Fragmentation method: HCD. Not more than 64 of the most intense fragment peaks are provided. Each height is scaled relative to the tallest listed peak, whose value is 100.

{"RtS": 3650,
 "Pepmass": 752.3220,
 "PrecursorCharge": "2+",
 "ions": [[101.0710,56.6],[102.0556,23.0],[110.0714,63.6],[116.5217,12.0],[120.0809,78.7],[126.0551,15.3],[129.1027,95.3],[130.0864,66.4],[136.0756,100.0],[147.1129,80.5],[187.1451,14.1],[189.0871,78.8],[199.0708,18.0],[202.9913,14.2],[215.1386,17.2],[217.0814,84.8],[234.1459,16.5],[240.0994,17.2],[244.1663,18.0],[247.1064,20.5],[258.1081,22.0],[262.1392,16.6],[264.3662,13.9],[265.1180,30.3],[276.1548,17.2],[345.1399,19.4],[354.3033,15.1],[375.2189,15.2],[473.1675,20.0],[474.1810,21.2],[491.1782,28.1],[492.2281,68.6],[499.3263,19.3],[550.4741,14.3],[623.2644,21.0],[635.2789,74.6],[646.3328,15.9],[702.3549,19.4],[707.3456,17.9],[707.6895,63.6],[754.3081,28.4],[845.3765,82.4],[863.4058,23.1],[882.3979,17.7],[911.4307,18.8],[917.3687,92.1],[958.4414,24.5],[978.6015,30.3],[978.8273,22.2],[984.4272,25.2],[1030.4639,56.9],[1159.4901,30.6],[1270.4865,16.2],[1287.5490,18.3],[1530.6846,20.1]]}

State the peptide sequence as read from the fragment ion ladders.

Since the precursor at m/z 752.3220 has charge 2+, its neutral mass is 1502.629 Da.

y ladder, read from the C-terminal end, beginning with water plus a proton (19.018):
y1 147.1129: +128.0951 = K
y2 276.1548: +129.0419 = E
y4 492.2281: +216.0733 = a gap that fits D + T, or E + S (order open)
y5 623.2644: +131.0363 = M
y6 754.3081: +131.0437 = M
y7 917.3687: +163.0606 = Y
y8 1030.4639: +113.0952 = L/I
y9 1159.4901: +129.0262 = E
y10 1287.5490: +128.0589 = Q
Last y -> MH+ (whole peptide): 216.09 = a gap that fits D + T, or E + S (order open)

b ladder, starting at 1.007 for a proton, read from the N-terminus:
b2 217.0814: +216.0741 = a gap that fits D + T, or E + S (order open)
b3 345.1399: +128.0585 = Q
b4 474.1810: +129.0411 = E

Sequence with mass gaps: <gap 216.0741>QELYMM<gap 216.0733>EK. I and L are not distinguished.

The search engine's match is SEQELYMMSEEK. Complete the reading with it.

SE accounts for the 216.0741 gap (calc. 216.075).
SE accounts for the 216.0733 gap (calc. 216.075).
Calculated mass 1502.627 Da; observed 1502.629 Da.

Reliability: 99%
Ions assigned: 101.0710: imm. Q | 102.0556: imm. E | 129.1027: y1-H2O | 130.0864: y1-NH3 | 136.0756: imm. Y | 147.1129: y1 | 189.0871: a2 | 199.0708: b2-H2O | 217.0814: b2 | 258.1081: int(EQ) | 276.1548: y2 | 345.1399: b3 | 474.1810: b4 | 492.2281: y4 | 623.2644: y5 | 635.2789: y10-H2O 2+ | 754.3081: y6 | 917.3687: y7 | 1030.4639: y8 | 1159.4901: y9 | 1287.5490: y10